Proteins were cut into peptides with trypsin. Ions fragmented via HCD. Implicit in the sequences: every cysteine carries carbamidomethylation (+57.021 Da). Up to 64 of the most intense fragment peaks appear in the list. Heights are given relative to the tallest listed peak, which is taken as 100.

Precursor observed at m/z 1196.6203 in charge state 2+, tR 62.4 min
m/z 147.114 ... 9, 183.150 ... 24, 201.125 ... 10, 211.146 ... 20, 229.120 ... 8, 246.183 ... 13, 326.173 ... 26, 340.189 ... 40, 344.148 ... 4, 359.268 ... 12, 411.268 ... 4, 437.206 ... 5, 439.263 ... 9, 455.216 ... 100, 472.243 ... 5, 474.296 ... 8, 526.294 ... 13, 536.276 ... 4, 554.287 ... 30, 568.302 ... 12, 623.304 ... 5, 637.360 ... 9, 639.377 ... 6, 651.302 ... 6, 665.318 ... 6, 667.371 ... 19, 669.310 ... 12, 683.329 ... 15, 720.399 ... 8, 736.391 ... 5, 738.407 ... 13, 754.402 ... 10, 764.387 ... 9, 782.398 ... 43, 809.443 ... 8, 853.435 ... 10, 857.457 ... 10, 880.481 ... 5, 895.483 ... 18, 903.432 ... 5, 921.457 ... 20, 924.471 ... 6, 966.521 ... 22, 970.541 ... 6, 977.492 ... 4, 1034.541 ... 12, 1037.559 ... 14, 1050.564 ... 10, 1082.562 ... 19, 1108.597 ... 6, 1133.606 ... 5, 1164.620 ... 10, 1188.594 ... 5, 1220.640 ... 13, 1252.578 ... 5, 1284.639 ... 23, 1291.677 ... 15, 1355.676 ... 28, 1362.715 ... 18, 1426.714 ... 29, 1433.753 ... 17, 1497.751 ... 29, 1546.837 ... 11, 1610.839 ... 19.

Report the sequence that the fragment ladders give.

The precursor ion at m/z 1196.6203 carries charge 2+, so its neutral mass is 2391.226 Da.

From a start of water plus a proton (19.018), the y ions read from the C-terminal end:
y1 147.114: +128.096 = K
y2 246.183: +99.069 = V
y3 359.268: +113.085 = L/I
y4 474.296: +115.028 = D
y5 637.360: +163.064 = Y
y7 921.457: +284.097 = perhaps H + M(+15.99) (order unknown)
y8 1034.541: +113.084 = L/I
y10 1284.639: +250.098 = perhaps S + Y (order unknown)
y11 1355.676: +71.037 = A
y12 1426.714: +71.038 = A
y13 1497.751: +71.037 = A
y14 1610.839: +113.088 = L/I
Whole peptide (MH+) minus the last y ion: 781.39 = unidentified residues

b ions, from the N-terminus, starting at a proton (1.007):
b2 229.120: +228.113 = perhaps D + L/I, or E + V, or M + P (order unknown)
b3 326.173: +97.053 = P
b4 439.263: +113.090 = L/I
b5 568.302: +129.039 = E
b6 683.329: +115.027 = D
b7 782.398: +99.069 = V
b8 895.483: +113.085 = L/I
b9 966.521: +71.038 = A
b10 1037.559: +71.038 = A
b11 1108.597: +71.038 = A

These steps get as far as [228.113]PLEDVLAAA[250.098]L[284.097]YDLVK, leaving the gaps open. I and L are not distinguished.

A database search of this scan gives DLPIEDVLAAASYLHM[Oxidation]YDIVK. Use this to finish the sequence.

DL accounts for the 228.113 gap (calc. 228.111).
SY accounts for the 250.098 gap (calc. 250.095).
HM[Oxidation] accounts for the 284.097 gap (calc. 284.094).
The whole peptide comes to 2391.203 Da, against 2391.226 measured.

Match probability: 0.99
Fragment ions: 147.114 (y1); 183.150 (internal-LP-CO); 201.125 (a2); 211.146 (internal-LP); 229.120 (b2); 246.183 (y2); 326.173 (b3); 340.189 (internal-PIE); 344.148 (internal-EDV); 359.268 (y3); 439.263 (b4); 455.216 (internal-PIED); 474.296 (y4); 554.287 (internal-PIEDV); 568.302 (b5); 637.360 (y5); 665.318 (b6-H2O); 667.371 (internal-PIEDVL); 683.329 (b6); 720.399 (y6-CH4SO); 754.402 (a7); 764.387 (b7-H2O); 782.398 (b7); 857.457 (y7-CH4SO); 895.483 (b8); 921.457 (y7); 966.521 (b9); 970.541 (y8-CH4SO); 977.492 (y17^2+); 1034.541 (y8); 1037.559 (b10); 1050.564 (y19-CH4SO^2+); 1082.562 (y19^2+); 1108.597 (b11); 1133.606 (y9-CH4SO); 1164.620 (precursor-CH4SO^2+); 1220.640 (y10-CH4SO); 1284.639 (y10); 1291.677 (y11-CH4SO); 1355.676 (y11); 1362.715 (y12-CH4SO); 1426.714 (y12); 1433.753 (y13-CH4SO); 1497.751 (y13); 1546.837 (y14-CH4SO); 1610.839 (y14)